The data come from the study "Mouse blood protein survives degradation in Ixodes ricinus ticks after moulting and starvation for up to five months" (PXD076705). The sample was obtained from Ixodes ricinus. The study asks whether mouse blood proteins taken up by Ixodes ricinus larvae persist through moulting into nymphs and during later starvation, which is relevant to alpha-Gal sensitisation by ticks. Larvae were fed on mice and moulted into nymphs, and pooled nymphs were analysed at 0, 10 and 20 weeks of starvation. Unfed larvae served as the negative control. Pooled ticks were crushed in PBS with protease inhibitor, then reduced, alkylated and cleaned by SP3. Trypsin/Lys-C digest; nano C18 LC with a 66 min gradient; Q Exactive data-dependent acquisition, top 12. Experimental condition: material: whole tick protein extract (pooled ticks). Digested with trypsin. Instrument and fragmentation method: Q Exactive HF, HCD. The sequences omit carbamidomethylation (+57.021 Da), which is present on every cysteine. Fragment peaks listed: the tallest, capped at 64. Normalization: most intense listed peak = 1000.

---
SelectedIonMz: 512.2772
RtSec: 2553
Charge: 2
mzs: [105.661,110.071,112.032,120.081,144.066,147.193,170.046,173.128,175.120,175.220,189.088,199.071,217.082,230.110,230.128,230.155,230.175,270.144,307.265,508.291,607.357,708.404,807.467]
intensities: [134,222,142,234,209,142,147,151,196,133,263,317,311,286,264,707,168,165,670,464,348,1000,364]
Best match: DTVTVFSVR (prob. 99%)
Calculated mass: 1022.5397 Da | Precursor error: +0.2 ppm | Explained intensity: 50% | Precursor neutral mass: 1022.540 Da
Fragment ions:
- imm(F), 120.08
- y1+, 175.12
- a2+, 189.09
- b2-H2O+, 199.07
- b2+, 217.08
- y4+, 508.29
- y5+, 607.36
- y6+, 708.40
- y7+, 807.47